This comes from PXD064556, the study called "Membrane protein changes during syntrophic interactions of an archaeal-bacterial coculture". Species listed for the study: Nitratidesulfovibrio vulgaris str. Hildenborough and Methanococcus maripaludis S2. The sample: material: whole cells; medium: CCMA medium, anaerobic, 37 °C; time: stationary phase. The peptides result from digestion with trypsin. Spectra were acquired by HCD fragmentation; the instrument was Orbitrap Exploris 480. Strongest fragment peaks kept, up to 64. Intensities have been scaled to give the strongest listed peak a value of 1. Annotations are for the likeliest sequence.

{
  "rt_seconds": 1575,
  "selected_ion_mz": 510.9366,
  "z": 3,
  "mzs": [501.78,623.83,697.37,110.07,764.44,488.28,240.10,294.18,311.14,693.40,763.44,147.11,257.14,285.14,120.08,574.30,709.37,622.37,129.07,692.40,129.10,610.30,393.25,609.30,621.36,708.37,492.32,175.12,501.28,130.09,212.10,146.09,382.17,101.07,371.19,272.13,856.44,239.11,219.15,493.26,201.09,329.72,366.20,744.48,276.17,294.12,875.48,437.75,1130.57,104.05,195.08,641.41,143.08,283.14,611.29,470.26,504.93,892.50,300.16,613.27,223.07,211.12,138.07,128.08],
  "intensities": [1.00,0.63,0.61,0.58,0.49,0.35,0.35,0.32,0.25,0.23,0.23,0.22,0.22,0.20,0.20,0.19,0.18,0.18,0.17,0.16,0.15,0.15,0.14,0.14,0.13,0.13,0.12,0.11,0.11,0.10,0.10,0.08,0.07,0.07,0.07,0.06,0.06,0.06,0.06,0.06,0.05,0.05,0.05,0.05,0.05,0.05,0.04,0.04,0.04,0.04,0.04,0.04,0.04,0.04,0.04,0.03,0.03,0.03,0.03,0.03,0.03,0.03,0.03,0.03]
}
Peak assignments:
175.12	y1 +R
329.72	y5^2+
488.28	y8^2+ +GME
574.30	y10^2+ +GD
623.83	y11^2+ +V
697.37	y12^2+ +F
285.14	b2 +HF
613.27	b6
641.41	y5-NH3
1130.57	y10-NH3
366.20	b3-H2O
257.14	a2
504.93	parent-H2O^3+
272.13	internal-VGD
104.05	immonium M
110.07	immonium H
120.08	immonium F
Possible peptides:
1. HFVGDGMETLLRR (prob. 99%)
Modified residues: none
Elemental formula: C66H107N21O19S
Theoretical neutral mass: 1529.7773 Da
Share of listed intensity explained: 36%
Bonds covered: 7 of 12
Protein: phosphoglycolate phosphatase (DVU_0130, Q72FT3)
Neutral mass: 1529.788 Da